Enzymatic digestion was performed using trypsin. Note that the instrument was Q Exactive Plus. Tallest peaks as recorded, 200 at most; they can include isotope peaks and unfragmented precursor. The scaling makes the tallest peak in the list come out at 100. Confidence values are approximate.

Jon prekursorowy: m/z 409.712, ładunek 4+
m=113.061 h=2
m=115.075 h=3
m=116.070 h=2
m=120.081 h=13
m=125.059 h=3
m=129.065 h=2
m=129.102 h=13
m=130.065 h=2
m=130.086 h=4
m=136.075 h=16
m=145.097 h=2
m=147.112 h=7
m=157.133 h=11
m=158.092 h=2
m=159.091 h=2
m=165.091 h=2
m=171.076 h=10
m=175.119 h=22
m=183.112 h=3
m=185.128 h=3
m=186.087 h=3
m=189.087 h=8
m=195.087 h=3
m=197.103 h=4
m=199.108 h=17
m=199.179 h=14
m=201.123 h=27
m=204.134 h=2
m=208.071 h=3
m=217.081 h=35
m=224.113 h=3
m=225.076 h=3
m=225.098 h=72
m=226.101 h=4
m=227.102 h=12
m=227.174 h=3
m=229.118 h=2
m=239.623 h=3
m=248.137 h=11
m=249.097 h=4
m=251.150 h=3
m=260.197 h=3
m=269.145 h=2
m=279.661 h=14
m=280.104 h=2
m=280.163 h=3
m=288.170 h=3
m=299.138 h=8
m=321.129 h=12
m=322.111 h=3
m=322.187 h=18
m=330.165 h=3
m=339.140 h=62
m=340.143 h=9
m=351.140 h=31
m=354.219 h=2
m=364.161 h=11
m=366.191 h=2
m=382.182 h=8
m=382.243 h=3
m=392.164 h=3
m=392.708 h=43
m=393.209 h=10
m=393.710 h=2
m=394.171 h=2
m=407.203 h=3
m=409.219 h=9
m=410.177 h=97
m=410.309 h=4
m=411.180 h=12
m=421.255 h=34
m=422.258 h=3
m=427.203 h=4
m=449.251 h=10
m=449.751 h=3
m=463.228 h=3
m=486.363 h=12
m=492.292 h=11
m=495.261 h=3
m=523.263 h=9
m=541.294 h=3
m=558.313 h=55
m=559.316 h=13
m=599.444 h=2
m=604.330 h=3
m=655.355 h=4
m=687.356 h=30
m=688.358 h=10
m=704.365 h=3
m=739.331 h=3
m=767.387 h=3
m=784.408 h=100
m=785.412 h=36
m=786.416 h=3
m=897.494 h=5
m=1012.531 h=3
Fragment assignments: immonium F (120.081), internal AI-CO (157.133), y1-NH3+ (158.092), y1+ (175.119), internal AI (185.128), internal NA (186.087), internal TD-CO (189.087), a2+ (197.103), internal PE-CO (199.108), internal DL-CO (201.123), internal TD (217.081), b2+ (225.098), b2+ iso1 (226.101), internal PE (227.102), internal DL (229.118), y4++ (279.661), y4++ iso1 (280.163), b3-H2O+ (321.129), b3-NH3+ (322.111), y2+ (322.187), internal ITD (330.165), b3+ (339.140), b3+ iso1 (340.143), internal PEH (364.161), b4-H2O+ (392.164), y6++ (392.708), y6++ iso1 (393.209), y6++ iso2 (393.710), y3+ (421.255), y3+ iso1 (422.258), y7++ (449.251), y7++ iso1 (449.751), internal PEHV (463.228), b5+ (523.263), y4+ (558.313), y4+ iso1 (559.316), y5+ (687.356), y5+ iso1 (688.358), b7+ (739.331), y6-NH3+ (767.387), y6+ (784.408), y6+ iso1 (785.412), y6+ iso2 (786.416), y7+ (897.494)
Rank 1: SHNAITDLPEHVFR
Assignment confidence: very high, 99%
Other possibilities: none close
Modified residues: none | Backbone bonds with an ion: 10 of 13 | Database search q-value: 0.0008 | Peptide ends: one end was not made by the enzyme | Residues whose order the peaks leave open: S1-H2, A4-I5, T6-D7